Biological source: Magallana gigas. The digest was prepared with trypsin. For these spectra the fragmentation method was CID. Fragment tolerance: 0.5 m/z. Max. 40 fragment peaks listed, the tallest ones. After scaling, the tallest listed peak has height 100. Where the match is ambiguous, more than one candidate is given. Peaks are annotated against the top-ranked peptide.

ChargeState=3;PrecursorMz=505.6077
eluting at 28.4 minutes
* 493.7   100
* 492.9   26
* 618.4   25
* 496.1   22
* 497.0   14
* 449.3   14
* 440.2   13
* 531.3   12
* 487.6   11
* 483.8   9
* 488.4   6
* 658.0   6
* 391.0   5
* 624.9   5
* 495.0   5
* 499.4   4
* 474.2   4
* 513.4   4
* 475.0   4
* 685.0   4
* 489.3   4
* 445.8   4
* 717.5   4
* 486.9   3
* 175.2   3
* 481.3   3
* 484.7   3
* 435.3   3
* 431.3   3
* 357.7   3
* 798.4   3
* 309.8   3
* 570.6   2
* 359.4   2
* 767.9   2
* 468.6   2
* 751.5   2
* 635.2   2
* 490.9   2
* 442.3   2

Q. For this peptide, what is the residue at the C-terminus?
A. K = lysine.

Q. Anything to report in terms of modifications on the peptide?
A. No, none to report.

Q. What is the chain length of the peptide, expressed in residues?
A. It contains 15 residues.

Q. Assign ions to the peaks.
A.
y7(2+)	359.4
b9-H2O(2+)	440.2
b4	442.3
b9(2+)	449.3
y4	474.2
b10-H2O(2+)	483.8
b10(2+) or y10-H2O(2+)	492.9
y10-NH3(2+)	493.7
y5	531.3
y6	618.4
y7	717.5
b8	798.4

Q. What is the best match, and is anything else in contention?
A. KDPTAPSTVSGVEVK
Est. probability: 99%